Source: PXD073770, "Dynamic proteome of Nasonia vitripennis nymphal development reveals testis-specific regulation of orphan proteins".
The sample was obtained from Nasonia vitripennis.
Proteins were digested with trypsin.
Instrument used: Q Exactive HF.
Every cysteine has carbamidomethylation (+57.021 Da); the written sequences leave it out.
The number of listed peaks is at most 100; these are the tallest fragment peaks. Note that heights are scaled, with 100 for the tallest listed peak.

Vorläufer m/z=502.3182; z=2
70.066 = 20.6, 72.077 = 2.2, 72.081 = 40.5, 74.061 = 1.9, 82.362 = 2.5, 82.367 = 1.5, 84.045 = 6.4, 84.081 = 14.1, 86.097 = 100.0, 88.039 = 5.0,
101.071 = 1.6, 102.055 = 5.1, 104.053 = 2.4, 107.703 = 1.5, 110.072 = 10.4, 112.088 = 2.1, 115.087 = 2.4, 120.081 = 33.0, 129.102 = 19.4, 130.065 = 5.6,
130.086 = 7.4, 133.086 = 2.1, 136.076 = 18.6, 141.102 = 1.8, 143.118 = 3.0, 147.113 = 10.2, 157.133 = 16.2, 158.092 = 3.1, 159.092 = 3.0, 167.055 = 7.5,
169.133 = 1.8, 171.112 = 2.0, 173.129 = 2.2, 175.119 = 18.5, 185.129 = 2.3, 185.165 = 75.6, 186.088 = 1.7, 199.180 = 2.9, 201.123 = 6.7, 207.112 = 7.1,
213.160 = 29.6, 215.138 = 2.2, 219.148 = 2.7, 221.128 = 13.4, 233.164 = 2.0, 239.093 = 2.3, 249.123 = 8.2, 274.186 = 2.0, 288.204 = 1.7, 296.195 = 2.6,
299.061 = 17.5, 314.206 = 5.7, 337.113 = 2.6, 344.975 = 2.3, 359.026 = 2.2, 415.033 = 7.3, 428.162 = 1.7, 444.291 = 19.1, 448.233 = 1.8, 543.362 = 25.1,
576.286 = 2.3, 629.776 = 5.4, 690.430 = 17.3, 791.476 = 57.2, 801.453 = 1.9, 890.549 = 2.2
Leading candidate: LVTFVGLVR, secure, 99%
Mods: none | Chemical formula: C48H82N12O11 | Mass error: -0.8 ppm | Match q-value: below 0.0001 | Observed mass: 1002.622 Da | Residues the ladder does not order: G6-L7
Peak assignments: imm V at 72.081, imm T at 74.061, imm L/I at 86.097, imm R-NH3 at 112.088, imm F at 120.081, int(GL-CO) at 143.118, y1-NH3 at 158.092, int(GL) at 171.112, int(VT-CO) at 173.129, y1 at 175.119, a2 at 185.165, int(VT) at 201.123, b2 at 213.160, int(TF-CO) at 221.128, int(TF) at 249.123, y2 at 274.186, b3-H2O at 296.195, b3 at 314.206, y4 at 444.291, y5 at 543.362, y6 at 690.430, y7 at 791.476, y8 at 890.549